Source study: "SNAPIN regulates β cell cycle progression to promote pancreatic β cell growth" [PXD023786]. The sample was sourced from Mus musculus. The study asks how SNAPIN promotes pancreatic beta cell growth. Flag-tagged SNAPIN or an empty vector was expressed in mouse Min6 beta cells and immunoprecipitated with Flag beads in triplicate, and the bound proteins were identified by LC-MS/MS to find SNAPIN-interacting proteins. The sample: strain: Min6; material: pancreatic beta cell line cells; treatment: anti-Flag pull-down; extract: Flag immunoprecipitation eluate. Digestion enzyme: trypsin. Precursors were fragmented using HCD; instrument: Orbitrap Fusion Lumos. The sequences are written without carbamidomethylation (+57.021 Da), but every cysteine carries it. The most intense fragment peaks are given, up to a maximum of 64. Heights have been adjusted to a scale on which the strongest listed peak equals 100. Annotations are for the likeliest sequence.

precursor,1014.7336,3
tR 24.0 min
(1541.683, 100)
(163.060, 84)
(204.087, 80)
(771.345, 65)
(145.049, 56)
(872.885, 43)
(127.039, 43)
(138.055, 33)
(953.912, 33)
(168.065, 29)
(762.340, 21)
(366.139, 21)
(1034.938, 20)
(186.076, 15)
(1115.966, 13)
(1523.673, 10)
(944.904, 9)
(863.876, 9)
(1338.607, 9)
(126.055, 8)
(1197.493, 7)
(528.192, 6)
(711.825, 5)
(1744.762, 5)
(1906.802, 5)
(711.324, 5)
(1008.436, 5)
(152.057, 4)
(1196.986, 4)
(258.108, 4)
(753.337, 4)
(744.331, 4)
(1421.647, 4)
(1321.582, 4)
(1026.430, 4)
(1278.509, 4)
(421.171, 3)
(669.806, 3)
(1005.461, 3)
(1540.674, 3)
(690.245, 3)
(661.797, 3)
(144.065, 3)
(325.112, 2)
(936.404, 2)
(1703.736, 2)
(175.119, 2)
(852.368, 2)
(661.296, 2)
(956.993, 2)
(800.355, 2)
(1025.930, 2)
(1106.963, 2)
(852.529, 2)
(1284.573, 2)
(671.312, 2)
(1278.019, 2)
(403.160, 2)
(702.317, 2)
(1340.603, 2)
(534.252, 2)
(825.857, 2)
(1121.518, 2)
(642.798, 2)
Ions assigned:
1541.683 → Y1+
204.087 → oxonium HexNAc
771.345 → Y1++
872.885 → Y2++
138.055 → oxonium HexNAc fragment
953.912 → Y3++
168.065 → oxonium HexNAc-2H2O
366.139 → oxonium HexHexNAc
1034.938 → Y4++
186.076 → oxonium HexNAc-H2O
1115.966 → Y5++
1338.607 → Y0+
528.192 → oxonium Hex2HexNAc
1744.762 → Y2+
1906.802 → Y3+
258.108 → b2+
421.171 → b3+
669.806 → Y0++
144.065 → oxonium HexNAc fragment
175.119 → y1+
800.355 → b6+
671.312 → b5+
403.160 → b3-H2O+
534.252 → b4+
Matches:
1) EQYIHEN(+1702.58)YSR with an M+1 precursor	0.90
Theoretical neutral mass: 3040.1814 Da
Bonds covered: 6 of 9
Protein: Multifunctional procollagen lysine hydroxylase and glycosyltransferase LH3 (Plod3, Q9R0E1)